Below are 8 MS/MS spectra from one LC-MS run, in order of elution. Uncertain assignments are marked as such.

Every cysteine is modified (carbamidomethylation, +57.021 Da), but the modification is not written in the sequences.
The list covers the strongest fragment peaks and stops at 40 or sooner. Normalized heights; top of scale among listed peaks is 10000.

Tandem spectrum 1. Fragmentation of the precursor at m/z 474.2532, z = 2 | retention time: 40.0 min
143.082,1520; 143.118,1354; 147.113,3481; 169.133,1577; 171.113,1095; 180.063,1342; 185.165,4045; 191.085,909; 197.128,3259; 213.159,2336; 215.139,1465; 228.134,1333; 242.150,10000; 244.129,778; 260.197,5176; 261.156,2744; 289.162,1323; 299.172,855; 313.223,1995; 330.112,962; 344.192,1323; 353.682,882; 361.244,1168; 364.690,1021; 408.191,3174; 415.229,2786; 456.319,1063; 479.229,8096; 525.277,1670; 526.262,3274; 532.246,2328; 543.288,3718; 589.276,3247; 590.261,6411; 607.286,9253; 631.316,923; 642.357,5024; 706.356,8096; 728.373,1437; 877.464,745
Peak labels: 242.150 [b3], 607.286 [y5], 479.229 [y4], 706.356 [y6], 590.261 [y5-NH3], 642.357 [y6-CH4SO], 185.165 [LV-CO internal], 543.288 [y5-CH4SO], 147.113 [y1], 408.191 [y3], 415.229 [y4-CH4SO], 261.156 [y2], 213.159 [LV internal], 143.118 [GL-CO internal], 228.134 [VQ internal], 344.192 [y3-CH4SO], 171.113 [GL internal], 353.682 [y6 2+], 299.172 [VQA internal], 244.129 [y2-NH3]
ID: AGLVQAM[Oxidation]NK
Conf.: 99%
Other possibilities: none in contention
Molecular formula: C39H70N12O13S
Likely co-fragmented peptide: SMPVQDGGR/2 at m/z 473.72, with 289.162 [y3], 532.246 [y5], 631.316 [y6], 728.373 [y7]

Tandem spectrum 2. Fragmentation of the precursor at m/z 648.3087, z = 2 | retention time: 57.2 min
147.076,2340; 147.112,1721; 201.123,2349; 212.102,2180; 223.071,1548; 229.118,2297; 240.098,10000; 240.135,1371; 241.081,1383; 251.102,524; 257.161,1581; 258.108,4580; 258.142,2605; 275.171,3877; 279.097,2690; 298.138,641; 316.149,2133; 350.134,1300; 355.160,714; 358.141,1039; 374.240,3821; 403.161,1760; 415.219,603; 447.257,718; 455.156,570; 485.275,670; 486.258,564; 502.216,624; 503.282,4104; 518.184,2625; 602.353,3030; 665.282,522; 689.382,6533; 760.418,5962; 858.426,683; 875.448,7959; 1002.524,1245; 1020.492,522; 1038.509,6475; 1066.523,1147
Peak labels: 240.098 [b2-H2O], 875.448 [y8], 689.382 [y6], 1038.509 [y9], 760.418 [y7], 258.108 [b2], 503.282 [y4], 275.171 [y2], 374.240 [y3], 602.353 [y5], 279.097 [YD internal], 518.184 [b4-H2O], 258.142 [y2-NH3], 201.123 [VE-CO internal], 229.118 [VE internal], 316.149 [SVE internal], 403.161 [b3-H2O], 147.112 [y1], 257.161 [y2-H2O], 241.081 [b2-NH3], 350.134 [YDA internal], 858.426 [y8-NH3], 485.275 [y4-H2O], 298.138 [SVE-H2O internal], 415.219 [SVEV internal], 486.258 [y4-NH3], 251.102 [YD-CO internal], 1020.492 [y9-H2O]
ID: EQYDASVEVQK
Conf.: 99%
Other possibilities: none in contention
Molecular formula: C55H86N14O22

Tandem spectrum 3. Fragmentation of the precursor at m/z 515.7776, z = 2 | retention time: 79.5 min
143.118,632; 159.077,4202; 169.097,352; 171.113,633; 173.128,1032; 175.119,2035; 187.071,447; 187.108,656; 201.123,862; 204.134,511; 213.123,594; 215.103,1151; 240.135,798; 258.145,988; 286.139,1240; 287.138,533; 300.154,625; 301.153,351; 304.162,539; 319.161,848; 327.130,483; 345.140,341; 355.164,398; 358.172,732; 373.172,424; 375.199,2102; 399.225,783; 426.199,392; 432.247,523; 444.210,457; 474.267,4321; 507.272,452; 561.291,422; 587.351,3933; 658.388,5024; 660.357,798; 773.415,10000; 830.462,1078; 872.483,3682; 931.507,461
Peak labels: 773.415 [y7], 658.388 [y6], 474.267 [y4], 159.077 [b2], 587.351 [y5], 872.483 [y8], 375.199 [y3], 175.119 [y1], 286.139 [AVD internal], 215.103 [VD internal], 258.145 [b3], 240.135 [b3-H2O], 399.225 [VDAL internal], 358.172 [y3-NH3], 187.108 [VD-CO internal], 171.113 [AV internal], 143.118 [AV-CO internal], 300.154 [DAL internal], 304.162 [y2], 287.138 [y2-NH3], 444.210 [b5], 507.272 [precursor-NH3 2+], 187.071 [DA internal], 373.172 [b4], 355.164 [b4-H2O], 426.199 [b5-H2O]
ID: SAVDALVAER
Conf.: 90%
Other possibilities: none in contention
Molecular formula: C43H75N13O16

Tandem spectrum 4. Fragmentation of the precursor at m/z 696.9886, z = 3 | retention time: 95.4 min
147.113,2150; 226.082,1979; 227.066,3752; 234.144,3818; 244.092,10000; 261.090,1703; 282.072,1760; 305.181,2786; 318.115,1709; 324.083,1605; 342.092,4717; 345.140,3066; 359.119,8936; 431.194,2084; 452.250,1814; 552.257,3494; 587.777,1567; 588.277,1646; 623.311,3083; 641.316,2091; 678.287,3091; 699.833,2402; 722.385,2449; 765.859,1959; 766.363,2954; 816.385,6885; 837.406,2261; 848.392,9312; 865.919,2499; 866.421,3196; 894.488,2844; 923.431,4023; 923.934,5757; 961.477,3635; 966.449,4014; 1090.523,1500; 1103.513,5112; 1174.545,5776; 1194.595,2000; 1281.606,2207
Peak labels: 244.092 [b2], 359.119 [b3], 816.385 [y15 2+], 1174.545 [y11], 923.934 [y17 2+ iso1], 1103.513 [y10], 342.092 [b3-NH3], 923.431 [y17 2+], 966.449 [y9], 234.144 [y2], 227.066 [b2-NH3], 552.257 [y10 2+], 866.421 [y16 2+ iso1], 623.311 [y6], 345.140 [TDQ internal], 766.363 [y14 2+ iso1], 305.181 [y3], 865.919 [y16 2+], 722.385 [y7], 699.833 [y13-NH3 2+], 837.406 [y8], 147.113 [y1], 226.082 [b2-H2O], 765.859 [y14 2+], 452.250 [y4], 588.277 [y11 2+ iso1], 587.777 [y11 2+]
ID: DQDVTDQIAHEDVGNFASK
Conf.: 99%
Other possibilities: none in contention
Molecular formula: C87H133N25O35
Likely co-fragmented peptide: LGMELGLCDQQK/2 at m/z 696.34, with 431.194 [b4], 678.287 [y5], 848.392 [y7], 961.477 [y8], 1090.523 [y9]

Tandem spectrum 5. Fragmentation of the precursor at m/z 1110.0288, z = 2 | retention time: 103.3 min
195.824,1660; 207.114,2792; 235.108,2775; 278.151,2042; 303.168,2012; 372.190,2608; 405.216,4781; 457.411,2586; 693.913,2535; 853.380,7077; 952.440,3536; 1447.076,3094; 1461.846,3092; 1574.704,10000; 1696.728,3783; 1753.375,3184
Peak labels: 853.380 [y7], 405.216 [b4], 952.440 [y8], 207.114 [a2], 235.108 [b2], 372.190 [y3-H2O]
ID: AYLGLQGTYHYVNFSDENK
Conf.: 55%
Other possibilities: none in contention

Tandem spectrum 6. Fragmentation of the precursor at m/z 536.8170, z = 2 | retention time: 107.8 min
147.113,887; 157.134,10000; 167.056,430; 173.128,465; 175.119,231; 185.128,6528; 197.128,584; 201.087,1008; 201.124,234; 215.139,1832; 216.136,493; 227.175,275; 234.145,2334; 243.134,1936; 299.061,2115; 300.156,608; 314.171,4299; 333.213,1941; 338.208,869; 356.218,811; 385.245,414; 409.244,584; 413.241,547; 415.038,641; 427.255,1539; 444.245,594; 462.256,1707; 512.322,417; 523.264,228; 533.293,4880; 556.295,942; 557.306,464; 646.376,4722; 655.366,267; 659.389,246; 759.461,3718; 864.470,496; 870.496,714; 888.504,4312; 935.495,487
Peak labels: 157.134 [a2], 185.128 [b2], 533.293 [y5], 646.376 [y6], 888.504 [y8], 314.171 [b3], 759.461 [y7], 234.145 [y2], 333.213 [y3], 243.134 [LE internal], 215.139 [LE-CO internal], 462.256 [y4], 427.255 [b4], 201.087 [AE internal], 147.113 [y1], 338.208 [LEL-H2O internal], 356.218 [LEL internal], 870.496 [y8-H2O], 300.156 [AEV internal], 444.245 [y4-H2O], 409.244 [b4-H2O], 413.241 [LAEV internal], 216.136 [y2-H2O], 227.175 [LL internal]
ID: ALELLAEVSK
Conf.: 99%
Other possibilities: none in contention
Molecular formula: C48H85N11O16

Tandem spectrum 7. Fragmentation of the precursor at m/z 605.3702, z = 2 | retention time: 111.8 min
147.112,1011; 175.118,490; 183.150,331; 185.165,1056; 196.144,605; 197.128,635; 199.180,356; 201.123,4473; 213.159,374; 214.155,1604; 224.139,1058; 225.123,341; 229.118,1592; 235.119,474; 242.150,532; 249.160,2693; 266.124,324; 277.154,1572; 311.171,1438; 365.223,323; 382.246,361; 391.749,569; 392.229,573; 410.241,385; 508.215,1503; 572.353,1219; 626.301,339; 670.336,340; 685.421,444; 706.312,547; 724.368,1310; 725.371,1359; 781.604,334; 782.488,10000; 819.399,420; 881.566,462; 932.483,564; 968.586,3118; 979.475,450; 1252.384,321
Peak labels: 782.488 [y7], 201.123 [LS internal], 968.586 [y9], 214.155 [a2], 311.171 [b3-H2O], 572.353 [y5], 224.139 [b2-H2O], 185.165 [IV-CO internal], 197.128 [VP internal], 391.749 [y7 2+], 242.150 [b2], 175.118 [y1], 881.566 [y8], 410.241 [b4-H2O], 213.159 [IV internal], 225.123 [b2-NH3]
ID: QLSVPIVQLGR
Conf.: 99%
Other possibilities: none in contention
Molecular formula: C54H96N16O15

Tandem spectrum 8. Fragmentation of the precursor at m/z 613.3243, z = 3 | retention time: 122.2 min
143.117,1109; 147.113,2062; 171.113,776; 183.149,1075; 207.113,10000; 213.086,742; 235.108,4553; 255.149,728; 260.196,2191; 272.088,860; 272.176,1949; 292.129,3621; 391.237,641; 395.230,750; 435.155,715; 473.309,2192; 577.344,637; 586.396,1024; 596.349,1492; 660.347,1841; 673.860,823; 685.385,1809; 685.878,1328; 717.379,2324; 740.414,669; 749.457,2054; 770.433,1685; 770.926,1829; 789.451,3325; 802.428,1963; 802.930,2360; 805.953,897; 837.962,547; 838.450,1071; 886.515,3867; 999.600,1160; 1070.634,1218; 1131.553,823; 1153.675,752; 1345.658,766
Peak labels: 207.113 [a2], 235.108 [b2], 886.515 [y8], 292.129 [b3], 802.930 [y15 2+ iso1], 717.379 [y13 2+], 473.309 [y5], 260.196 [y2], 147.113 [y1], 749.457 [y7], 802.428 [y15 2+], 770.433 [y15-CH4SO 2+], 1070.634 [y10], 999.600 [y9], 143.117 [GL-CO internal], 586.396 [y6], 673.860 [y12 2+], 171.113 [GL internal], 1153.675 [y11-CH4SO], 435.155 [SEM[Oxidation]A internal]
ID: YAGLSEM[Oxidation]ALHYIGGVLK
Conf.: 99%
Other possibilities: none in contention
Molecular formula: C84H132N20O24S

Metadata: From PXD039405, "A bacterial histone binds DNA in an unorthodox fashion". Whole cell extracts or sucrose-gradient fractions digested with LysC/trypsin (iST PreOmics kit); nano-LC C18 with DMSO/formic acid gradients; data-dependent positive mode on Q Exactive (HCD) or LTQ Orbitrap Velos (CID); MaxQuant label-free quantification. The proteins were cleaved with trypsin. Fragmentation technique: HCD.